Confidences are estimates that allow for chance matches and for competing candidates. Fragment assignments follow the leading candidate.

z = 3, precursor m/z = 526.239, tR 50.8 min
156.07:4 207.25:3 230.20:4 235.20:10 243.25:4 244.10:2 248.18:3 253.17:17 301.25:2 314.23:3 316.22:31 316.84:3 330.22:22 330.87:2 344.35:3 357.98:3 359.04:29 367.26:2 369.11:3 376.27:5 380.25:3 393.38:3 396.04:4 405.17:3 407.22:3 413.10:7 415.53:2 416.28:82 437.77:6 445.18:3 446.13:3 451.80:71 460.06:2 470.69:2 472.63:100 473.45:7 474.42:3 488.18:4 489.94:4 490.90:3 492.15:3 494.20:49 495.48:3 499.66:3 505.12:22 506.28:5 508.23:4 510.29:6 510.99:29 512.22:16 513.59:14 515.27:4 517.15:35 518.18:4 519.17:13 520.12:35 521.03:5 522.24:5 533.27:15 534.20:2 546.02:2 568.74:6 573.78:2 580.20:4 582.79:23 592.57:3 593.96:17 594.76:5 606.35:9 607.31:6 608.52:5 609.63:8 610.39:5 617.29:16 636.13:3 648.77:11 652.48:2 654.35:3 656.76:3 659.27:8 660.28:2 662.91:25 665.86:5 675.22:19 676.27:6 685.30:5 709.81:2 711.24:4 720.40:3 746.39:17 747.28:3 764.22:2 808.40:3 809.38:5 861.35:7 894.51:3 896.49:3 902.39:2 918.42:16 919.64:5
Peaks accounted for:
  156.07 y1 +H
  253.17 y2 +P
  413.10 y3 +C[Carbamidomethyl]
  512.22 y4 +V
  675.22 y5 +Y
  746.39 y6 +A
  861.35 y7 +D
  918.42 y8 +G
  522.24 b2 +[TMT6plex]-EY
  659.27 b3 +H
  330.22 b3^2+
  416.28 b5^2+ +GD
  902.39 b6 +A
  451.80 b6^2+
  533.27 b7^2+ +Y
  582.79 b8^2+ +V
  662.91 b9^2+ +C[Carbamidomethyl]
  235.20 y2-18
  359.04 b4^2+ or b1
  494.20 y4-18 or a2
  520.12 precursor-18^3+
  660.28 b3 M+1
  676.27 y5 M+1
  747.28 y6 M+1
Call: [TMT6plex]-EYHGDAYVC[Carbamidomethyl]PH [confident]
Mods: a TMT 6/10/11-plex tag on the N-terminus and carbamidomethylation on C9
Elemental formula: C67[13C]4H98N17[15N]O21S
Theoretical neutral mass: 1575.6979 Da
Matched intensity: 48%
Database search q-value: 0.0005
Protein match: Threonine synthase (PAPYR_2661, A0ABQ8UNS8)
Protein positions: 16-26
Protein's organism: Paratrimastix pyriformis
Cleavage: one end was not made by the enzyme
Order taken from the database: E1-Y2

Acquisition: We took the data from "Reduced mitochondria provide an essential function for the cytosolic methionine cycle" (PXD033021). The sample was obtained from Paratrimastix pyriformis. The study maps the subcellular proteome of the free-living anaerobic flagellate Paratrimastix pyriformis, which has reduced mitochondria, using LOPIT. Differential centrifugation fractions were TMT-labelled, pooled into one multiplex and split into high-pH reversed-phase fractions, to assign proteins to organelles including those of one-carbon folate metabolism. Conditions of this sample: material: cells; tmt channels: differential centrifugation subcellular fractions (LOPIT). For digestion, trypsin was used. The instrument in this experiment was Orbitrap Fusion; ions were fragmented by CID. Fragments were measured at unit resolution, so match them within 0.5 m/z.